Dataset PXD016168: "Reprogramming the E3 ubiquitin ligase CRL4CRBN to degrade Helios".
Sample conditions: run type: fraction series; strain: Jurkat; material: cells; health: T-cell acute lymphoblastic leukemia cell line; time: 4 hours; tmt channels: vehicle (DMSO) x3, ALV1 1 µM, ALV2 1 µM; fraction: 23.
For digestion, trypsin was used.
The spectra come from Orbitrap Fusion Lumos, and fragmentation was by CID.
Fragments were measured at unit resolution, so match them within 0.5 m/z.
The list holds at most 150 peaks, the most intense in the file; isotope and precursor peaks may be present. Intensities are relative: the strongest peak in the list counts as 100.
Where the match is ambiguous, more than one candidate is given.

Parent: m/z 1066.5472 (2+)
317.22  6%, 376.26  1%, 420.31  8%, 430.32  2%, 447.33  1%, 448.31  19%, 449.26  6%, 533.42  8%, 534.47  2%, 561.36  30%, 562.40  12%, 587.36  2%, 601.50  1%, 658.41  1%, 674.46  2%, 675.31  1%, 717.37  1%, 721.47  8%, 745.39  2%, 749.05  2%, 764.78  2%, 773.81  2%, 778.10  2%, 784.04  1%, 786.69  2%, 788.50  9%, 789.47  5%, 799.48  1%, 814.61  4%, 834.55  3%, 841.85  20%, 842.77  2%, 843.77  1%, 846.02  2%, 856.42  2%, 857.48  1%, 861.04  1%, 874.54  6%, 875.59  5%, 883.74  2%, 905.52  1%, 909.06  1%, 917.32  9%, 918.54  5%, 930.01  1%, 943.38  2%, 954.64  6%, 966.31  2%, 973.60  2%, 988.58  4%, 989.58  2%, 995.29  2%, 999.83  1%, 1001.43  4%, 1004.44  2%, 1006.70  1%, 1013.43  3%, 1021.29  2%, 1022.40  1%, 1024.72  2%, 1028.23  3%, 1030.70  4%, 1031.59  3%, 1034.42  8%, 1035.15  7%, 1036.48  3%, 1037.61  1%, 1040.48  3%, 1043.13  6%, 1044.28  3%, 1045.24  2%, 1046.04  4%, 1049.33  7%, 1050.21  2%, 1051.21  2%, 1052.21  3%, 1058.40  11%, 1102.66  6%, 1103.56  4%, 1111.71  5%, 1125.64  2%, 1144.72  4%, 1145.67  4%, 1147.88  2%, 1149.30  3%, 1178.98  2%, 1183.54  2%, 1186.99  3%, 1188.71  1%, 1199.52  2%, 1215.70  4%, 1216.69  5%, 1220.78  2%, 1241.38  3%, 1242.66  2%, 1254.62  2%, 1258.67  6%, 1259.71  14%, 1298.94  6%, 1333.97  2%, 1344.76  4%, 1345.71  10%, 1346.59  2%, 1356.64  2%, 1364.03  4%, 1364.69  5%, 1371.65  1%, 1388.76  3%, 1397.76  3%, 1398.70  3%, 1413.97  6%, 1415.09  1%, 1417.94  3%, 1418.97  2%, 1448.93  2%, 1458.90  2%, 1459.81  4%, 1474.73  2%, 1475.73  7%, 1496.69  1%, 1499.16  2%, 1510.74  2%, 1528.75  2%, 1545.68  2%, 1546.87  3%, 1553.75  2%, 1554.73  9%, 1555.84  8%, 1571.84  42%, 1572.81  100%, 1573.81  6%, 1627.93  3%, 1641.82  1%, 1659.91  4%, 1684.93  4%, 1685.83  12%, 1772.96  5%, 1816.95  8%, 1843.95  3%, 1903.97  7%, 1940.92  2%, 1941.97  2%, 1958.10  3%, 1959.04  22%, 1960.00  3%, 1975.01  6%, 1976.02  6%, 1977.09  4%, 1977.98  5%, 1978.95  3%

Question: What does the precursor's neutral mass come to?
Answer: Neutral mass: 2131.080 Da; formula: (m/z − 1.00728) × 2.

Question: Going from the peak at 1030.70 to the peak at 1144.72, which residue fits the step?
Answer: Between the peaks lies a gap of 114.02, matching asparagine (N), for which the residue mass is 114.04.

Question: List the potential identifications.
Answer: [TMT6plex]-SMLPSENNIENSLLADR [0.99]

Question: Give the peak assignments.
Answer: 1571.84: y14 | 561.36: b3 | 448.31: b2 | 562.40: b3 M+1 | 1058.40: p-NH3++ | 788.50: y7 | 1554.73: y14-NH3 | 533.42: a3 | 420.31: a2 | 1555.84: y14-NH3 M+1 | 317.22: b1 | 1102.66: b8 | 449.26: b2 M+1 | 874.54: b6 | 1258.67: y11 | 789.47: y7 M+1 | 1344.76: b10 | 1144.72: y10 | 1215.70: b9 | 1030.70: y9 | 988.58: b7 | 1684.93: y15 | 1103.56: b8 M+1 | 1958.10: b16 | 1031.59: y9 M+1 | 1546.87: b12 M+1 | 989.58: b7 M+1 | 587.36: y5 | 1545.68: b12 | 1458.90: b11